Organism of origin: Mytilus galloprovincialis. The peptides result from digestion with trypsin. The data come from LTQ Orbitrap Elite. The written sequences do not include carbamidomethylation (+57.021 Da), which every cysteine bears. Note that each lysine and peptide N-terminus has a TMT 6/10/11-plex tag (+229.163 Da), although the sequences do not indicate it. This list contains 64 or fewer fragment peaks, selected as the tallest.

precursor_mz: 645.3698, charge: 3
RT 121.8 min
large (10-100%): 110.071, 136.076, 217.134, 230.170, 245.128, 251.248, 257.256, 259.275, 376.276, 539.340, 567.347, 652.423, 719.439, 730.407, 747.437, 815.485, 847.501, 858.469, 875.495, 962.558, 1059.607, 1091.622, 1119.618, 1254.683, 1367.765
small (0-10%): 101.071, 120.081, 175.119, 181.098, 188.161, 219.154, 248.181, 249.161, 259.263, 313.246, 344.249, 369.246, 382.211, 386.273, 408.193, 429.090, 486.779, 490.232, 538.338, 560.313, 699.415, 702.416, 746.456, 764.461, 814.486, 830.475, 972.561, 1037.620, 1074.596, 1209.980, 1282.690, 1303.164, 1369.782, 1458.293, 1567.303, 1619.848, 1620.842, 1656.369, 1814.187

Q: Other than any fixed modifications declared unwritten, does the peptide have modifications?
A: No, there is none to report.

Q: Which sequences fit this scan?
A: RPTYQPFYLYK (prob. 99%)

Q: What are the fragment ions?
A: 376.276 y1; 539.340 y2; 652.423 y3; 815.485 y4; 962.558 y5; 1059.607 y6; 386.273 b1; 747.437 b4; 875.495 b5; 486.779 b6²⁺; 1119.618 b7; 560.313 b7²⁺; 1282.690 b8; 567.347 b3-NH3; 730.407 b4-NH3; 858.469 b5-NH3; 719.439 a4; 847.501 a5; 1091.622 a7; 1254.683 a8; 217.134 internal-PF-CO; 245.128 internal-PF; 408.193 internal-PFY; 490.232 internal-PTYQ; 101.071 imm Q; 120.081 imm F; 136.076 imm Y; 230.170 whole tag

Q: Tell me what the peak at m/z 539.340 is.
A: m/z 539.340 is identified as y2, representing the last 2 residues (YK), charge 1+.

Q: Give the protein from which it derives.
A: Apextrin C-terminal domain-containing protein (AM593_05886, A0A3L5TUL4), residues 199 to 209 (not unique: other genes encoding it, 2).

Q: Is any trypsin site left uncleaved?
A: It has none.